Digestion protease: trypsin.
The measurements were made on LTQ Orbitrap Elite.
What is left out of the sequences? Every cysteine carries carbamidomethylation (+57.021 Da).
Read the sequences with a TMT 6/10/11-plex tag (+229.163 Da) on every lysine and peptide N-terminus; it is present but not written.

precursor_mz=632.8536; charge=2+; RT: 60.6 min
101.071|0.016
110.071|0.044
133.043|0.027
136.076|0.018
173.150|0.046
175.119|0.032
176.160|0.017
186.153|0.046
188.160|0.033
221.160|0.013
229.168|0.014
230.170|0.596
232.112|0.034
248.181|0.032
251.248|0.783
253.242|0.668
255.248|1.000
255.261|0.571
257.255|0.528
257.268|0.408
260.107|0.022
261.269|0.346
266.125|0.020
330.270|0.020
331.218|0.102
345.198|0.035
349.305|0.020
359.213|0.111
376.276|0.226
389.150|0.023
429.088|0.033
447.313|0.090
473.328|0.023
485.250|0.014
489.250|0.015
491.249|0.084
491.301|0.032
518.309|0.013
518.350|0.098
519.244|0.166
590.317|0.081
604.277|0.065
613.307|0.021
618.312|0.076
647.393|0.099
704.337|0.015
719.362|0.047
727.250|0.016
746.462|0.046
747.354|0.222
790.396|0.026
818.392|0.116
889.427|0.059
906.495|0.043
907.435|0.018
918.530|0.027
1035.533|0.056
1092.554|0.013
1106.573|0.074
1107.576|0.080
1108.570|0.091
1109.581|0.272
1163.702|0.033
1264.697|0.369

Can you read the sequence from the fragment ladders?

Converting the precursor at m/z 632.8536 (2+) to neutral mass gives 1263.693 Da.

y ladder as read from the C-terminus, with water plus a proton (19.018) as the base:
y1 376.276: +357.258 = K(+229.16)
y2 447.313: +71.037 = A
y3 518.350: +71.037 = A
y4 647.393: +129.043 = E
y5 746.462: +99.069 = V
y6 906.495: +160.033 = C(+57.02)
Beyond the last y ion, up to the whole peptide (MH+): 358.20 = E with the terminal +229.16

With a proton (1.007) as the starting point, the b ladder from the N-terminus reads:
b1 359.213: +358.206 = E with the terminal +229.16
b2 519.244: +160.031 = C(+57.02)
b3 618.312: +99.068 = V
b4 747.354: +129.042 = E
b5 818.392: +71.038 = A
b6 889.427: +71.035 = A
MH+ - H2O - last b ion: 357.26 = K(+229.16)

This spectrum was matched to ECVEAAK, which has a computed mass of 1263.690 Da.

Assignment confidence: 0.99
Fragment assignments:
mz,ion
133.043,imm(C(cam))
230.170,cleaved tag
331.218,a1
359.213,b1
376.276,y1
447.313,y2
491.249,a2
518.350,y3
519.244,b2
590.317,a3
618.312,b3
647.393,y4
719.362,a4
746.462,y5
747.354,b4
790.396,a5
818.392,b5
889.427,b6
906.495,y6
1264.697,parent